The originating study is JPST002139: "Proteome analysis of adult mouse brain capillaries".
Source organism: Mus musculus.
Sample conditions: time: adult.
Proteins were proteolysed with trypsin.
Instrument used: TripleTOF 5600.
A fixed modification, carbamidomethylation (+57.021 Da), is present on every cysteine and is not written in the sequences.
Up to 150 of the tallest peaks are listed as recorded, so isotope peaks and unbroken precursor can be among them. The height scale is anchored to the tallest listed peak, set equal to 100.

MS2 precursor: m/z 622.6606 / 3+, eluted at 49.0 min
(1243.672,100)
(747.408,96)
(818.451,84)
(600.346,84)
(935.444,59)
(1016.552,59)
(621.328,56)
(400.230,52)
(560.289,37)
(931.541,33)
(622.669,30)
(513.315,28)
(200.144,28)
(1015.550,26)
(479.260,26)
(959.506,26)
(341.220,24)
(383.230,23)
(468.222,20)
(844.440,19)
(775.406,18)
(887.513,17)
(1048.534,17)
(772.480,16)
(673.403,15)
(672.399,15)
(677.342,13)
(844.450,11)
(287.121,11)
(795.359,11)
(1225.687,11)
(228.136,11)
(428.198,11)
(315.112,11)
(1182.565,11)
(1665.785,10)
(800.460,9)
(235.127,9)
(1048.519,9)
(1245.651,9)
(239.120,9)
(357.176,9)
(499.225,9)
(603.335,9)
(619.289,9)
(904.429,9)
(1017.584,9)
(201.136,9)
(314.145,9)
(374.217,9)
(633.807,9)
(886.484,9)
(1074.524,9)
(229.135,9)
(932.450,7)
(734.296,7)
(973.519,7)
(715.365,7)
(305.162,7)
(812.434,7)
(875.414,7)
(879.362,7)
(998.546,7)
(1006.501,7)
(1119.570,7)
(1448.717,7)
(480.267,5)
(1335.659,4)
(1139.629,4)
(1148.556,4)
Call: THPSVVPGCIAFSLPQR [0.99]
Molecular formula: C83H132N24O23S
Precursor mass error: -1.0 ppm
Bond coverage: 8 of 16
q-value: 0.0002
From protein: Vesicle-fusing ATPase (Nsf, P46460)
Order not shown by the fragments: T1-V6, P7-G8, P15-R17
Peak annotations: y(3) +PQR = 400.230; y(4) +L = 513.315; y(5) +S = 600.346; y(6) +F = 747.408; y(6)++ = 374.217; y(7) +A = 818.451; y(8) +I = 931.541; y(11) +PGC = 1245.651; b(8) = 775.406; b(9) +C = 935.444; b(9)++ = 468.222; b(10) +I = 1048.519; b(11) +A = 1119.570; b(11)++ = 560.289; b(12)++ +F = 633.807; b(13)++ +S = 677.342; y(9)-NH3 = 1074.524; b(6)-H2O = 603.335; b(13)-H2O = 1335.659; b(14)-H2O = 1448.717; PGC internal = 315.112; PSVV internal = 383.230; PGCI internal = 428.198